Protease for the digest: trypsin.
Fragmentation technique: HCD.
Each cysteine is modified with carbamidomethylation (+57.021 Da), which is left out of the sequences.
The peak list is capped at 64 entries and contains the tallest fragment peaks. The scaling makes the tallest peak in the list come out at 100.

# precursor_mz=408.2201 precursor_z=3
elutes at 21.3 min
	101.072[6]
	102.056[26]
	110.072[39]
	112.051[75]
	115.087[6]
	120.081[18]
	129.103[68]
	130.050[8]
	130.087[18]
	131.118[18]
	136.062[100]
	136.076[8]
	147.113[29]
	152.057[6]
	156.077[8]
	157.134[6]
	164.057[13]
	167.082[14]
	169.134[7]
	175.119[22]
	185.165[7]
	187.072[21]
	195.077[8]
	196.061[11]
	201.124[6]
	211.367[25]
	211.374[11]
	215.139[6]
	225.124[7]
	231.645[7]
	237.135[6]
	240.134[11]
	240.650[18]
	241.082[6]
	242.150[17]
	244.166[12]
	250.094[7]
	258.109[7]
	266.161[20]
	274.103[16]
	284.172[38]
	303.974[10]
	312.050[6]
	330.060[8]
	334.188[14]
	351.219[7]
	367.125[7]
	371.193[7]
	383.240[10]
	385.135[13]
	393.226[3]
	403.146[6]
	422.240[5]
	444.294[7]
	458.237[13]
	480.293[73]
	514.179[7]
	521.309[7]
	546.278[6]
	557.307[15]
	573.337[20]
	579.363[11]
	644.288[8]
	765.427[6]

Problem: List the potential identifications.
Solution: LQESGEVPVHK
Estimated probability: 99%
Close rivals: n/a

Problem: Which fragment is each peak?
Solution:
* 147.11 = y1
* 284.17 = y2
* 383.24 = y3
* 480.29 = y4
* 240.65 = y4^2+
* 579.36 = y5
* 765.43 = y7
* 242.15 = b2
* 371.19 = b3
* 644.29 = b6
* 129.10 = y1-H2O
* 130.09 = y1-NH3
* 266.16 = y2-H2O
* 546.28 = y10-H2O^2+
* 225.12 = b2-NH3
* 274.10 = internal ESG
* 334.19 = internal PVH
* 403.15 = internal ESGE
* 101.07 = imm. Q
* 102.06 = imm. E
* 110.07 = imm. H